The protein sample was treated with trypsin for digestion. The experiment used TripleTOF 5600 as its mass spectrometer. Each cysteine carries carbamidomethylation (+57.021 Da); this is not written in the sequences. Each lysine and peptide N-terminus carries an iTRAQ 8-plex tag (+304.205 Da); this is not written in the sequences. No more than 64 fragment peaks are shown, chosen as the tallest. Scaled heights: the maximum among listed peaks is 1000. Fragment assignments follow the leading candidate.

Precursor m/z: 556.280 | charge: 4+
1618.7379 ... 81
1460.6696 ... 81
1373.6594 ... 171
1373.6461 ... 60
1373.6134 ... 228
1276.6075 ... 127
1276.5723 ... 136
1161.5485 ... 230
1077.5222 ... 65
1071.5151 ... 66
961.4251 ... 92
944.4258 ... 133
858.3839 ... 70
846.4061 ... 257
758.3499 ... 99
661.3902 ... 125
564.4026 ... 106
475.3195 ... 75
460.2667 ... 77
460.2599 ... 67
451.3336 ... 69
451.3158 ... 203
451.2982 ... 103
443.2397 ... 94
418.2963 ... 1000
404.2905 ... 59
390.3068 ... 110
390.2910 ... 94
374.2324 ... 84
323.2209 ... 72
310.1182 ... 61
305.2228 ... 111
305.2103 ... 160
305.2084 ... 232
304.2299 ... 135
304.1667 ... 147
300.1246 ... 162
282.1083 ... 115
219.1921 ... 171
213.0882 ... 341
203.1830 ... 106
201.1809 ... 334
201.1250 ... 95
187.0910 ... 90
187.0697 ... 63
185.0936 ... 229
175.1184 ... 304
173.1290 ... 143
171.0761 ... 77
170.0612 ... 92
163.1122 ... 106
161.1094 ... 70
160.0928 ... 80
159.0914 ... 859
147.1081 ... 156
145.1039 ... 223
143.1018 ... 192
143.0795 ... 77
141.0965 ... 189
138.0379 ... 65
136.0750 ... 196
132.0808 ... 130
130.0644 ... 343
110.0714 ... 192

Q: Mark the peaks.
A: 175.1184 [y1], 304.1667 [y2], 460.2599 [y3], 846.4061 [y7], 961.4251 [y8], 1161.5485 [y10], 1276.5723 [y11], 1373.6134 [y12], 1460.6696 [y13], 1618.7379 [y15], 418.2963 [b1], 661.3902 [b3], 443.2397 [y3-NH3], 758.3499 [y6-NH3], 390.3068 [a1], 159.0914 [Imm-W], 305.2103 [whole tag], 160.0928 [Imm-W isotope]

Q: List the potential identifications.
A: IWGTSPDSIDAAEDRER
Certainty: 0.99